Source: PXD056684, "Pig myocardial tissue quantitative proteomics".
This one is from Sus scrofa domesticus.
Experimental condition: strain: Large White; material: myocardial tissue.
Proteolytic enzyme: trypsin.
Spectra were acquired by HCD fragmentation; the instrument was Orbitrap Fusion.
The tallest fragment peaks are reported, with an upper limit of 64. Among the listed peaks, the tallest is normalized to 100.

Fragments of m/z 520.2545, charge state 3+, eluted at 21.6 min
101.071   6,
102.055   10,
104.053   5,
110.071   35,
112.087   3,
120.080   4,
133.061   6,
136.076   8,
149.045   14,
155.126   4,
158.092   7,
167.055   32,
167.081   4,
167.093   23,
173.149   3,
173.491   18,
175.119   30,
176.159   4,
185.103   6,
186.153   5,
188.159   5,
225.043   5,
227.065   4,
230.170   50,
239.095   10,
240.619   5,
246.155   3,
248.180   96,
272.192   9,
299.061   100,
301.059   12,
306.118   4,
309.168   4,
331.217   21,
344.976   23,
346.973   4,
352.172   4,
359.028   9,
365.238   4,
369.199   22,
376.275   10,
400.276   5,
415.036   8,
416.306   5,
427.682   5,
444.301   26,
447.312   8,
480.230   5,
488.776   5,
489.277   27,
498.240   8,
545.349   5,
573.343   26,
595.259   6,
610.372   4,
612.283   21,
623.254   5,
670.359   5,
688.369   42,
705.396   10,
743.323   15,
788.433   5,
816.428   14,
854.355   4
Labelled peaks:
mz,ion
175.119,y1 +R
369.199,y2 +H[+57.0215]
185.103,y2 2+
498.240,y3 +E
612.283,y4 +N
743.323,y5 +M
331.217,b1 +[+229.1629]-T
444.301,b2 +L
573.343,b3 +E
688.369,b4 +D
816.428,b5 +Q
158.092,y1-NH3
352.172,y2-NH3
480.230,y3-H2O
240.619,y3-H2O 2+
595.259,y4-NH3
854.355,y6-NH3
427.682,y6-NH3 2+
670.359,b4-H2O
416.306,a2
545.349,a3
788.433,a5
101.071,imm(Q)
102.055,imm(E)
104.053,imm(M)
110.071,imm(H)
112.087,imm(R-NH3)
230.170,intact tag
Top hit: [+229.1629]-TLEDQMNEH[+57.0215]R
Confidence in the match: 90%
Mods: a TMT 6/10/11-plex tag on the N-terminus and carbamidomethylation on H9 | Precursor mass error: +0.5 ppm | Stretches of unproven order: none